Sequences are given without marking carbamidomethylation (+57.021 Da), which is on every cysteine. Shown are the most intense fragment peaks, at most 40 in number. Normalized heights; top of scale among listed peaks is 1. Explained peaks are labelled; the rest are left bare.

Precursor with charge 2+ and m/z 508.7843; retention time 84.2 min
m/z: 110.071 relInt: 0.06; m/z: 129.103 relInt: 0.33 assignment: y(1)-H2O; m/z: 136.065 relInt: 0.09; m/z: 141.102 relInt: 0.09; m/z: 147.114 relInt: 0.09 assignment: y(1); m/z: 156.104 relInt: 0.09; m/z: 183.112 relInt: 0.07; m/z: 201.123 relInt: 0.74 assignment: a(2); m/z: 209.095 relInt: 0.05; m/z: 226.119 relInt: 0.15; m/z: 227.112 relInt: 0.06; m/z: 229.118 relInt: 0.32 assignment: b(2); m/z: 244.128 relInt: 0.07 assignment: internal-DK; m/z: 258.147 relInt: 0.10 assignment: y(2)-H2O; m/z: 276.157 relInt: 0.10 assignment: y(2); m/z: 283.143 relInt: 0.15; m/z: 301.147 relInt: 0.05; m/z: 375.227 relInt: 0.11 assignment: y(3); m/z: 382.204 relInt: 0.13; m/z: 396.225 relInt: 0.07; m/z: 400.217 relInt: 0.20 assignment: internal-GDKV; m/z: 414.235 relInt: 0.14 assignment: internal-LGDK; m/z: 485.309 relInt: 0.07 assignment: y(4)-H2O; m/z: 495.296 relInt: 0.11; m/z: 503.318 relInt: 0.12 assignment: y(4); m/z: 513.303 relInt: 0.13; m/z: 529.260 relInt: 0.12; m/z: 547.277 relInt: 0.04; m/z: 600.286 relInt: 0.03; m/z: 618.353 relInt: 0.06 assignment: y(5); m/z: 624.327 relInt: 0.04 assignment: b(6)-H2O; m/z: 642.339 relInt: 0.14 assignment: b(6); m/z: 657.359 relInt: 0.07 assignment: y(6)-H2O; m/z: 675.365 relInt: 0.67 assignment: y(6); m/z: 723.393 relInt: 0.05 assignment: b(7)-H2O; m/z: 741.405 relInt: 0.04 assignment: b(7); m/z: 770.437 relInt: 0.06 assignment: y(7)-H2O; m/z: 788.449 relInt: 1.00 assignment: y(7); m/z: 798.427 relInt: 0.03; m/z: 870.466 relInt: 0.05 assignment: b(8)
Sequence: DILGDKVEK (99%)
Modified residues: none | Calculated monoisotopic mass: 1015.5550 Da | Error: -0.9 ppm | Matched intensity: 75% | Backbone bonds with an ion: 7 of 8 | Residues whose order the peaks leave open: D1-I2

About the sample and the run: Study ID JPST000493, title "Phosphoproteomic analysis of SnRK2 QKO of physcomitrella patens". Sample details: organism: Physcomitrella patens. For digestion, trypsin was used. Acquisition was done on TripleTOF 5600.